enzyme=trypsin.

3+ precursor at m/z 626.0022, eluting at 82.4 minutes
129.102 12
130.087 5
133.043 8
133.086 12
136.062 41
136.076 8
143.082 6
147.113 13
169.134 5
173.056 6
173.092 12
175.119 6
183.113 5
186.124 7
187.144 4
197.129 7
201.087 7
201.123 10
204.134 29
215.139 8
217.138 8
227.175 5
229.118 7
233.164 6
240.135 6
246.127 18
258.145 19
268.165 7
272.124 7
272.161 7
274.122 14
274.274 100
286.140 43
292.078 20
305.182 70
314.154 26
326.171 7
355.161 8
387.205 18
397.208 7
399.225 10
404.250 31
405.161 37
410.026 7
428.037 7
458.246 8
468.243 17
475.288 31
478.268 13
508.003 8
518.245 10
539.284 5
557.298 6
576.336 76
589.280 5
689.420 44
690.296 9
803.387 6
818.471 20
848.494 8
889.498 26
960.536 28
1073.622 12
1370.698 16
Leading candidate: DGIIMC(+57.02)LLAAEITAVTGK [0.99]
Modified residues: carbamidomethylation on C6
Formula: C81H142N20O26S2
Share of listed intensity explained: 65%
Bonds covered: 14 of 17
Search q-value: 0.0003
Neutral mass: 1874.985 Da
Order not fixed by the main ion series: D1-G2, M5-C6, A10-E11
Peaks accounted for: 129.102 is y(1)-H2O+ | 130.087 is y(1)-NH3+ | 133.043 is imm C(cam) | 143.082 is int(AA) | 147.113 is y(1)+ | 173.056 is b(2)+ | 173.092 is int(TA) | 183.113 is int(VT-H2O) | 186.124 is y(2)-H2O+ | 187.144 is int(IT-CO) | 197.129 is int(IT-H2O) | 201.087 is int(AE) | 201.123 is int(VT) | 204.134 is y(2)+ | 215.139 is int(IT) | 227.175 is int(II) | 246.127 is int(C(+57.02)L-CO) | 258.145 is a(3)+ | 272.124 is int(AAE) | 272.161 is int(TAV) | 274.122 is int(C(+57.02)L) | 286.140 is b(3)+ | 292.078 is int(MC(+57.02)) | 305.182 is y(3)+ | 387.205 is int(C(+57.02)LL) | 399.225 is b(4)+ | 404.250 is y(4)+ | 405.161 is int(IMC(+57.02)) | 458.246 is int(C(+57.02)LLA) | 475.288 is y(5)+ | 518.245 is int(IIMC(+57.02)) | 576.336 is y(6)+ | 689.420 is y(7)+ | 690.296 is b(6)+ | 803.387 is b(7)+ | 889.498 is y(9)+ | 960.536 is y(10)+ | 1073.622 is y(11)+